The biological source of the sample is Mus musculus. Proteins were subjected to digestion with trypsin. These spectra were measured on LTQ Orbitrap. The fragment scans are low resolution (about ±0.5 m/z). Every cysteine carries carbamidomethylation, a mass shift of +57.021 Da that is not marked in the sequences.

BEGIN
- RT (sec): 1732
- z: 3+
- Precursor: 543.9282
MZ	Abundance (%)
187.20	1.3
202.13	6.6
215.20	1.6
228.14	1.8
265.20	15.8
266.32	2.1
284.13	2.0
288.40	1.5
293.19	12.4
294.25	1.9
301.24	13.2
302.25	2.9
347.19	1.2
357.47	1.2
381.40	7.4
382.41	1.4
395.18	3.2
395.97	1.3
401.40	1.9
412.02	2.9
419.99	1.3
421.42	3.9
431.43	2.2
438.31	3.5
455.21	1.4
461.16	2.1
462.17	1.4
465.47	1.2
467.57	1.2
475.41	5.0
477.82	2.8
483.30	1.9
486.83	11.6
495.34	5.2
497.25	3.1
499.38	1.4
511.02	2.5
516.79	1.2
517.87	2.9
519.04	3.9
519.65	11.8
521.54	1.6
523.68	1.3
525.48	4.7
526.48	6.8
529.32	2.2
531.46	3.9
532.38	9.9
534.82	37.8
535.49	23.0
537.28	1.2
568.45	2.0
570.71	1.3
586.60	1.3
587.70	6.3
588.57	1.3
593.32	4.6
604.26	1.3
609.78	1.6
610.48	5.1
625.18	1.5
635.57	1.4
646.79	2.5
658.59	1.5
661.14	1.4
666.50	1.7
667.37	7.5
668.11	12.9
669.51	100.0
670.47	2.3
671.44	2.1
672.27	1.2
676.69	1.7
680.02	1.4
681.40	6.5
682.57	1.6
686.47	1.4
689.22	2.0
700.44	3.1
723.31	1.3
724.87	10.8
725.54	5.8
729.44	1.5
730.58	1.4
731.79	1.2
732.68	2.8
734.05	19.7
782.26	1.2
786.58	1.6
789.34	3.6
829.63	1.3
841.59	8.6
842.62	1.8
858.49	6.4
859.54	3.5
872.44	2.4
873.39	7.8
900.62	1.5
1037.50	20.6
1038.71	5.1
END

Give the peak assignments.
mz,ion
669.51,y11++
1037.50,y9+
734.05,y12++
265.20,a2+
293.19,b2+
519.65,y9++
724.87,y12-H2O++
841.59,y7+
681.40,y6+
495.34,y4+
610.48,y5+
475.41,b7++
421.42,y7++
789.34,b6+
395.18,b6++
568.45,b9++
842.62,y7+ iso1
682.57,y6+ iso1

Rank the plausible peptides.
YEYHPVCADLQTK[+6.0201] (confidence 99%)

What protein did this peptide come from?
MICOS complex subunit Mic19 (Chchd3, Q9CRB9), residues 177 to 189.